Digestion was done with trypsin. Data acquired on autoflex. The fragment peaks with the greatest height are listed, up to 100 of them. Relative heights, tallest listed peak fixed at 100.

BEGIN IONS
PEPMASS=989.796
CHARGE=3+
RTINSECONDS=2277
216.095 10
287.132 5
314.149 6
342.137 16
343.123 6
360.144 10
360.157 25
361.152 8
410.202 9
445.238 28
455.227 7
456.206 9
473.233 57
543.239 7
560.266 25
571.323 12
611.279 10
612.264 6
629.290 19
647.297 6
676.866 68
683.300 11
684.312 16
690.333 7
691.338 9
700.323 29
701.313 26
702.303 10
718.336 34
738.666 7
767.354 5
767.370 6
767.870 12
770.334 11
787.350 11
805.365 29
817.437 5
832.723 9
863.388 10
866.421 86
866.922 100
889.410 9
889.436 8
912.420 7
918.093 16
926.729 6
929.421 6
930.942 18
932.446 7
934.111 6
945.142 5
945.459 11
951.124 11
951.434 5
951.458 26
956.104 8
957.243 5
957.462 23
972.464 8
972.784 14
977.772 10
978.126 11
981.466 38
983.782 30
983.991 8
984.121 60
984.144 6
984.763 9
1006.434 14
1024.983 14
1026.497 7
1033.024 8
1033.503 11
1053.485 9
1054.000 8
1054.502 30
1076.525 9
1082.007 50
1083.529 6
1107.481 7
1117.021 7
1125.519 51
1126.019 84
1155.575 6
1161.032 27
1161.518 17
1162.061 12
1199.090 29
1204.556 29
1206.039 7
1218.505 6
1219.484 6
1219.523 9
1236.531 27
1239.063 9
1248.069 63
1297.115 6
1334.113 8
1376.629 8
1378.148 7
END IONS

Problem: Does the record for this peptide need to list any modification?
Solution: Yes. Modification list: phosphorylation on T17.

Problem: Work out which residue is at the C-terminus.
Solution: Arginine, i.e. R.

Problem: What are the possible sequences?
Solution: TNSGISSASGGSTEPTT[Phospho]PDSERPAQALLR (highly likely, 90%); alternatively TNSGISSASGGSTEPT[Phospho]TPDSERPAQALLR (less likely, 5%)

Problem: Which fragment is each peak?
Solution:
216.095 b2
342.137 b4-H2O
343.123 b4-NH3
445.238 a5
455.227 b5-H2O
456.206 b5-NH3
473.233 b5
543.239 b6-NH3
560.266 b6
629.290 b7-H2O
647.297 b7
676.866 y12²⁺
700.323 b8-H2O
701.313 b8-NH3
718.336 b8
767.370 y13²⁺
787.350 b9-H2O
805.365 b9
817.437 y15-H3PO4²⁺
866.421 y15²⁺
866.922 y15²⁺ isotope
918.093 y27³⁺
930.942 y16²⁺
956.104 y28³⁺
972.464 y17-H2O²⁺
981.466 y17²⁺
983.782 parent-H2O³⁺
984.121 parent-NH3³⁺
1006.434 b12
1024.983 y18²⁺
1033.024 y20-H3PO4²⁺
1053.485 y19²⁺
1076.525 y21-H3PO4²⁺
1082.007 y20²⁺
1107.481 b13
1125.519 y21²⁺
1126.019 y21²⁺ isotope
1155.575 y23-H3PO4²⁺
1161.032 y22²⁺
1199.090 y24-H3PO4²⁺
1204.556 y23²⁺
1218.505 b14-H2O
1236.531 b14
1239.063 y24-H2O²⁺
1248.069 y24²⁺
1376.629 y27²⁺